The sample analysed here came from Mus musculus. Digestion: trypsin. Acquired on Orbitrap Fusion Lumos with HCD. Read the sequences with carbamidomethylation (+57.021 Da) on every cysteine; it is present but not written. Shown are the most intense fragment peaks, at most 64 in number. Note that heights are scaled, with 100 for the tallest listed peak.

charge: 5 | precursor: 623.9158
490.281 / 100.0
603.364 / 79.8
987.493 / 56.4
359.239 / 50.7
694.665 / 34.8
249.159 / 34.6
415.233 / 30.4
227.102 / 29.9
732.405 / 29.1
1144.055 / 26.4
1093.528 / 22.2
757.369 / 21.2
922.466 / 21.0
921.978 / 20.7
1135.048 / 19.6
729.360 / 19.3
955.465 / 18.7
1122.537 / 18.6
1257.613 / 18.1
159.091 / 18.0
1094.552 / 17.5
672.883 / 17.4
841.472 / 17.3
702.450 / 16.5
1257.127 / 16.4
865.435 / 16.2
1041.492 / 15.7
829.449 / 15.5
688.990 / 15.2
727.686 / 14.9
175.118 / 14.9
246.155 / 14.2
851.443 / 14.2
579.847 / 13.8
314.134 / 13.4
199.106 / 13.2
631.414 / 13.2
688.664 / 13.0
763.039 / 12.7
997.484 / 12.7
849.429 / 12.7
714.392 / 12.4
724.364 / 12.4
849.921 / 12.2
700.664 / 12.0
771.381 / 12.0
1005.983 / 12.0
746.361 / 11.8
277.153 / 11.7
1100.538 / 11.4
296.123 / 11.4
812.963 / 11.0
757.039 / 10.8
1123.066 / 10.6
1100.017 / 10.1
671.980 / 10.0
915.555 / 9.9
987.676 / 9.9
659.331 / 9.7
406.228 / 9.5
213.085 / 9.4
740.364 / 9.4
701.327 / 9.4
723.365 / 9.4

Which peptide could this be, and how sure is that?
LYTEAWDKDKTQIHIMPDTPEIMLAR
ID confidence: near certain, 99%
Runners-up: n/a

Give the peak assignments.
imm(W) (159.091), y1 (175.118), internal TP (199.106), internal PD (213.085), internal PE (227.102), y2 (246.155), a2 (249.159), b2 (277.153), internal PDT-H2O (296.123), internal PDT (314.134), y3 (359.239), y7-H2O²⁺ (406.228), y7²⁺ (415.233), y4 (490.281), y5 (603.364), y6-H2O (714.392), b18³⁺ (729.360), y6 (732.405), b12²⁺ (740.364), b6-H2O (746.361), b19³⁺ (763.039), y7 (829.449), b14²⁺ (865.435), b15²⁺ (921.978), b16²⁺ (987.493), b18²⁺ (1093.528), b19-H2O²⁺ (1135.048), b19²⁺ (1144.055), b21²⁺ (1257.127)

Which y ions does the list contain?
y1, y2, y3, y4, y5, y6 and y7.

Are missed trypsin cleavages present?
2 left uncut: after K8 and K10.

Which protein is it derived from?
Nebulin (Neb, A0A571BF58), residues 2960 to 2985.

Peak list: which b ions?
b2, b12, b14, b15, b16, b18, b19 and b21.